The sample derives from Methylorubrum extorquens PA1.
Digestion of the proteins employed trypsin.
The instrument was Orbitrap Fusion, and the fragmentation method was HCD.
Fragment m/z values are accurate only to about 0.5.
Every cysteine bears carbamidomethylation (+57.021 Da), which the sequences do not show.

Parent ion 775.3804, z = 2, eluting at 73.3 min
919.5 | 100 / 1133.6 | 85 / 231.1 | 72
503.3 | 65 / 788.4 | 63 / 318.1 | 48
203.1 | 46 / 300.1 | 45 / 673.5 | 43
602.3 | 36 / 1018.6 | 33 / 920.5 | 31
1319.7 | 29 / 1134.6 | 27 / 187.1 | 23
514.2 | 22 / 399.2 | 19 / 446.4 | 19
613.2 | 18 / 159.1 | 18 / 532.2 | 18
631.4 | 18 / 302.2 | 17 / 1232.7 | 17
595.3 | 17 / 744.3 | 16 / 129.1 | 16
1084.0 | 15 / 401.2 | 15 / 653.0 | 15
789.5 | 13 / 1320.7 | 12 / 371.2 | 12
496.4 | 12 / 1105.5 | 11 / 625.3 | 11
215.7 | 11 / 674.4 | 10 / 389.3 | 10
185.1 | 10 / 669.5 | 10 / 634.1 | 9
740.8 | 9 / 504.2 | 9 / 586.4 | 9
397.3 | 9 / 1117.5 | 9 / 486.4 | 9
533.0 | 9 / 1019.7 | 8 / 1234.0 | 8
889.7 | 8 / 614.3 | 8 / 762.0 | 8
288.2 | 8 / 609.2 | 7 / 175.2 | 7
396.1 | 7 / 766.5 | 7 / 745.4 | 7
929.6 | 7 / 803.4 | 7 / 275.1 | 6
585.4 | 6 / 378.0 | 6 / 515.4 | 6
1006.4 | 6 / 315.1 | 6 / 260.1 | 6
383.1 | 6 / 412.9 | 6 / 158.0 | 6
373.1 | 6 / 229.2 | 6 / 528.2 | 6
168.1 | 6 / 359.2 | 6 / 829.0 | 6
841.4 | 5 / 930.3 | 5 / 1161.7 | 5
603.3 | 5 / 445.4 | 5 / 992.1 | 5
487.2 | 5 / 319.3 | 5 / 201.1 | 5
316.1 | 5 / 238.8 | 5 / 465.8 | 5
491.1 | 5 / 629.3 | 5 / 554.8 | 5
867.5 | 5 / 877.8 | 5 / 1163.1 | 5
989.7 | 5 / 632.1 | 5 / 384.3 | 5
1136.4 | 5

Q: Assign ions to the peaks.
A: y1 +R = 175.2 | y2 +I = 288.2 | y3 +A = 359.2 | y4 +S = 446.4 | y5 +G = 503.3 | y6 +V = 602.3 | y7 +A = 673.5 | y8 +D = 788.4 | y9 +M = 919.5 | y10 +V = 1018.6 | y11 +D = 1133.6 | y12 +V = 1232.7 | y13 +S = 1319.7 | b2 +TE = 231.1 | b3 +S = 318.1 | b5 +VD = 532.2 | b6 +V = 631.4 | y5-NH3 = 486.4 | y6-NH3 = 585.4 | b3-H2O = 300.1 | b4-H2O = 399.2 | b5-H2O = 514.2 | b6-H2O = 613.2 | b7-H2O = 744.3 | a2 = 203.1 | prec-H2O++ = 766.5 | y5 isotope = 504.2 | b5-H2O isotope = 515.4 | b6-H2O isotope = 614.3 | y7 isotope = 674.4 | b7-H2O isotope = 745.4 | y8 isotope = 789.5 | y9 isotope = 920.5 | y10 isotope = 1019.7 | y11 isotope = 1134.6 | y13 isotope = 1320.7

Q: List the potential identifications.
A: TESVDVMDAVGSAIR (99%)

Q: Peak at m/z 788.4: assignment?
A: m/z 788.4, ion y8, the last 8 residues (DAVGSAIR), charge 1+.

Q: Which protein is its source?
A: NADH-quinone oxidoreductase (KEC54_06145, A0AAX3WHX7), residues 226 to 240 (shared; other genes: 1).

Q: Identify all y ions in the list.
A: y1, y2, y3, y4, y5, y6, y7, y8, y9, y10, y11, y12 and y13.